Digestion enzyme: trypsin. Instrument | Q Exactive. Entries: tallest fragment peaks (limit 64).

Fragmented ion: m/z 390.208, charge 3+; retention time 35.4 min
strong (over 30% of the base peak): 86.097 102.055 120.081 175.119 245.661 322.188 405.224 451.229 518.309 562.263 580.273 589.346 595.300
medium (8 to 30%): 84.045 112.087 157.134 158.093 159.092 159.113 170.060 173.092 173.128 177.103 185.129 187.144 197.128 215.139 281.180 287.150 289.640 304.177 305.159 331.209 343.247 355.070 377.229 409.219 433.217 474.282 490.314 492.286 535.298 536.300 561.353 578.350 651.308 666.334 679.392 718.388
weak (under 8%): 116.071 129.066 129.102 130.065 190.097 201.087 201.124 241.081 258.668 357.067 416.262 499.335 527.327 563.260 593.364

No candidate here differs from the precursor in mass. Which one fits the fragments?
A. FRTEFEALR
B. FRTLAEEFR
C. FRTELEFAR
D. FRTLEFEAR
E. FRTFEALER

B. Looking at matched b and y ions, we get 4 for A, 10 for B, 4 for C, 6 for D and 4 for E.

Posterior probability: 99%
Peaks accounted for: 86.097 (imm. L/I), 120.081 (imm. F), 175.119 (y1), 322.188 (y2), 451.229 (y3), 102.055 (imm. E), 518.309 (b4), 580.273 (y4), 405.224 (b3), 589.346 (b5), 562.263 (y4-H2O), 84.045 (imm. E-H2O), 490.314 (a4), 157.134 (int(LA-CO)), 158.093 (y1-NH3), 561.353 (a5), 651.308 (y5), 304.177 (b2), 215.139 (int(TL)), 197.128 (int(TL-H2O)), 287.150 (b2-NH3), 433.217 (y3-H2O), 305.159 (y2-NH3), 377.229 (a3), 173.092 (int(AE-CO)), 185.129 (int(LA)), 187.144 (int(TL-CO)), 112.087 (imm. R-NH3), 718.388 (b6), 201.087 (int(AE))